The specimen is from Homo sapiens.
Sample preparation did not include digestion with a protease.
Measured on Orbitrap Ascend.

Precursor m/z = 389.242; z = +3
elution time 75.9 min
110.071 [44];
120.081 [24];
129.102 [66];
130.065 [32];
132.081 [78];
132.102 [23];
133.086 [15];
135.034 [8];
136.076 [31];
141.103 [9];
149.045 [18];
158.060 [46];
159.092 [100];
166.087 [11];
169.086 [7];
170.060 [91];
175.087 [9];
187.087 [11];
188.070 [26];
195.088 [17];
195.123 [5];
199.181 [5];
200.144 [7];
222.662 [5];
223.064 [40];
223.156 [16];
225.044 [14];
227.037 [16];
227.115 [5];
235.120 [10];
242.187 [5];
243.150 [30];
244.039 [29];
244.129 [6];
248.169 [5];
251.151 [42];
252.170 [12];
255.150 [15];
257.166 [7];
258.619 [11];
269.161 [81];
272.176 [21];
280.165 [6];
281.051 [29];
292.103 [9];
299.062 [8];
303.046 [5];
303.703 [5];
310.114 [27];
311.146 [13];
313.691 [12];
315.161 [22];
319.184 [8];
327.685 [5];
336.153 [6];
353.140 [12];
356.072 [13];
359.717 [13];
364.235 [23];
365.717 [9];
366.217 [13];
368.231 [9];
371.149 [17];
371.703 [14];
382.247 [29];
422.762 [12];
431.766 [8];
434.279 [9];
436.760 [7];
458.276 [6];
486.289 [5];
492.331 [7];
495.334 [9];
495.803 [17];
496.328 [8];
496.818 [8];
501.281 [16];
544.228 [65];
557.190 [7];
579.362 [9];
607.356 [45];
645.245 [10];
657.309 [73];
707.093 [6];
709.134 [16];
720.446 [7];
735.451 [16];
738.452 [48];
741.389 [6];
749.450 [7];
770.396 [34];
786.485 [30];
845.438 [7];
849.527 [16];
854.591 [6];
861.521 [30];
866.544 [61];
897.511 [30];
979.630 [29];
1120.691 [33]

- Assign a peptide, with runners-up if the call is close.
  WIKDKLLHI [99%]

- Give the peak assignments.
  m/z 110.07: immonium H
m/z 132.10: y1
m/z 159.09: immonium W
m/z 248.17: y4^2
m/z 251.15: y2-18
m/z 269.16: y2
m/z 272.18: a2
m/z 303.70: y5-17^2
m/z 327.69: b5-17^2
m/z 364.24: y3-18
m/z 382.25: y3
m/z 492.33: int(KLLH)
m/z 495.33: y4
m/z 720.45: y6-18
m/z 738.45: y6
m/z 849.53: y7-17
m/z 866.54: y7
m/z 979.63: y8
Probably co-isolated: GHDPHLLYTL (3+), giving b2 195.09, b3 310.11, b5 544.23, b6 657.31, b7 770.40